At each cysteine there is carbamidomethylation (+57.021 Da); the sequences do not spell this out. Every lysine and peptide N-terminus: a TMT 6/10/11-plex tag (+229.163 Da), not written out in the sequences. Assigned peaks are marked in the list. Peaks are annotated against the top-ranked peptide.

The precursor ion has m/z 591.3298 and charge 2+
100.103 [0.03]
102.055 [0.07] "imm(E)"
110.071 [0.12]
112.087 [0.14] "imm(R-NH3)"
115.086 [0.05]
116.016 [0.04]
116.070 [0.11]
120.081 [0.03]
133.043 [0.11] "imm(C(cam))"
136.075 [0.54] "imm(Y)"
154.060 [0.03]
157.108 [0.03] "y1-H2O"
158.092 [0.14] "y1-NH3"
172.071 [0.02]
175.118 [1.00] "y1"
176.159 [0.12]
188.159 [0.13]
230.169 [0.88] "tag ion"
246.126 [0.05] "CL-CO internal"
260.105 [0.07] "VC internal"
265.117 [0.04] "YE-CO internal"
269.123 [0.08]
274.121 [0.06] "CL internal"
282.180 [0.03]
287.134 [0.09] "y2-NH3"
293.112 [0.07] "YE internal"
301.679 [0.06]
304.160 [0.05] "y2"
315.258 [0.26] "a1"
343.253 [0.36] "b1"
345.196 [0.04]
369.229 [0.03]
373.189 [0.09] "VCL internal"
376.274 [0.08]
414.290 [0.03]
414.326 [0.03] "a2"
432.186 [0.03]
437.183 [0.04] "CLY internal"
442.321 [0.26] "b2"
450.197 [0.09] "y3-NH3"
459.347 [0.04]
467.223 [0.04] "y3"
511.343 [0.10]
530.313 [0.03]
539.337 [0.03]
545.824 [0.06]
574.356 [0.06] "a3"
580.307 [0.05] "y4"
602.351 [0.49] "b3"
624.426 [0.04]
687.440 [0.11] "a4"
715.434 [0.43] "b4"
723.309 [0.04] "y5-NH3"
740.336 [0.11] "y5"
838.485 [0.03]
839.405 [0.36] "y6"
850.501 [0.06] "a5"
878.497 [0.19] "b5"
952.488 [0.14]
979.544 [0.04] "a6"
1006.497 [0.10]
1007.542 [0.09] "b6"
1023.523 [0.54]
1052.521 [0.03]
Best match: IVCLYER
Conf.: 99%
Alternative assignments: none in contention
Chemical formula: C50[13C]4H89N12[15N]O14S; Calculated mass: 1180.6477 Da; Error: -2.3 ppm; Explained intensity: 75%; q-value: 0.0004; Precursor neutral mass: 1180.645 Da; Order not shown by the fragments: none

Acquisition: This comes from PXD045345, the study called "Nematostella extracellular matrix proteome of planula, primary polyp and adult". The sample originates from Nematostella vectensis. Sample conditions: material: decellularized mesoglea (extracellular matrix). Proteolytic enzyme: trypsin. Measurements were performed with Q Exactive as the instrument.